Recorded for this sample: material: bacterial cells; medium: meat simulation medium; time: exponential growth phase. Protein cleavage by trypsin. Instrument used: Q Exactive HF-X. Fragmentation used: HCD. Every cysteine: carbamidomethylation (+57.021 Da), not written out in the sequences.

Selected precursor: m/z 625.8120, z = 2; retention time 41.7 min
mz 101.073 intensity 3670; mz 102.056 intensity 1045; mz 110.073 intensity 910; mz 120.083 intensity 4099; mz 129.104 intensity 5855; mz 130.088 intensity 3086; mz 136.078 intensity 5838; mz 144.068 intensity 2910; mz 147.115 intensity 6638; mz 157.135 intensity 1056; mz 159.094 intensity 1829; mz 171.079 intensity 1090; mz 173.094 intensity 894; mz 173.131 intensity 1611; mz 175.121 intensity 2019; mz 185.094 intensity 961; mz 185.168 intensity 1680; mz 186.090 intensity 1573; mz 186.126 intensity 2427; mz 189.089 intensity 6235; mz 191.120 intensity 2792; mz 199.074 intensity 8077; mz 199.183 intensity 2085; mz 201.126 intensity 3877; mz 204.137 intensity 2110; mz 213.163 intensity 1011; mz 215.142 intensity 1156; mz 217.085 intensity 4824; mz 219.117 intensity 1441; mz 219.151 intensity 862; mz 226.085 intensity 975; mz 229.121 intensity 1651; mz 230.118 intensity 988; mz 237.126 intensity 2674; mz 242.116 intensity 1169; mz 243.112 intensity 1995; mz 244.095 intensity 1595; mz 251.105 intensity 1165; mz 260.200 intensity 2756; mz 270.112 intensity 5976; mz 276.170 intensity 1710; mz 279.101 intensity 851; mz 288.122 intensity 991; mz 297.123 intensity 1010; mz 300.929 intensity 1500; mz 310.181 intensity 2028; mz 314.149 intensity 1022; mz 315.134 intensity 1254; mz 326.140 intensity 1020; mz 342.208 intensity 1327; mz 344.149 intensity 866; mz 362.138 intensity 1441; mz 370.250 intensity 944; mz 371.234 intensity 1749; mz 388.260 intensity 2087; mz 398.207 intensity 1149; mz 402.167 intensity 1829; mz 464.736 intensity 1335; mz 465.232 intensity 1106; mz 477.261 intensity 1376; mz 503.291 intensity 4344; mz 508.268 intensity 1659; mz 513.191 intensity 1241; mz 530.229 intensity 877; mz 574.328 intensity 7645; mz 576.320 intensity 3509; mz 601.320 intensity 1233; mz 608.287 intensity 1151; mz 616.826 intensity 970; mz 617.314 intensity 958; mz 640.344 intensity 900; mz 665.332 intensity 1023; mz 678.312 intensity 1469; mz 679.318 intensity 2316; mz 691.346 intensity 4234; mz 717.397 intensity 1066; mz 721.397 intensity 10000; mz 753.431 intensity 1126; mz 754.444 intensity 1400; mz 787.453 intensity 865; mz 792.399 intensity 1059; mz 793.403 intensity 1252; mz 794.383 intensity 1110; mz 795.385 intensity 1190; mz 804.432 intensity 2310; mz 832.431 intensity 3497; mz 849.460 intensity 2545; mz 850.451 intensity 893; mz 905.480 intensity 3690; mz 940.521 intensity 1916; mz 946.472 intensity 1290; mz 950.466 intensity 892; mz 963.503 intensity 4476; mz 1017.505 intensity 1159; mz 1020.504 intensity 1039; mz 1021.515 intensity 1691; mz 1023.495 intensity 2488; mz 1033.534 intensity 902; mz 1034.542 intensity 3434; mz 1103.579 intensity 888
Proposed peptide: DTANQFADQLK
Posterior probability: 0.99
Mods: none; Elemental formula: C53H83N15O20; Share of listed intensity explained: 49%; Backbone bonds with an ion: 9 of 10
Fragment ions: y1 147.12 | y2 260.20 | y3 388.26 | y4 503.29 | y5 574.33 | y6 721.40 | y7 849.46 | y8 963.50 | y9 1034.54 | b2 217.09 | b3 288.12 | b4 402.17 | b5 530.23 | y1-H2O 129.10 | y1-NH3 130.09 | y3-H2O 370.25 | y3-NH3 371.23 | y7-NH3 832.43 | y8-NH3 946.47 | y9-NH3 1017.51 | b2-H2O 199.07 | b3-H2O 270.11 | a2 189.09 | internal TA 173.09 | internal AN 186.09 | internal NQ 243.11 | internal DQ 244.10 | internal ANQ 314.15 | internal ADQ 315.13 | immonium Q 101.07 | immonium F 120.08
Likely also present: AFQTLDGSGLSR, 2+, precursor 626.33. Ions: y1 175.12 | b2 219.12 | y6 576.32 | y7 691.35 | y8 804.43 | y9 905.48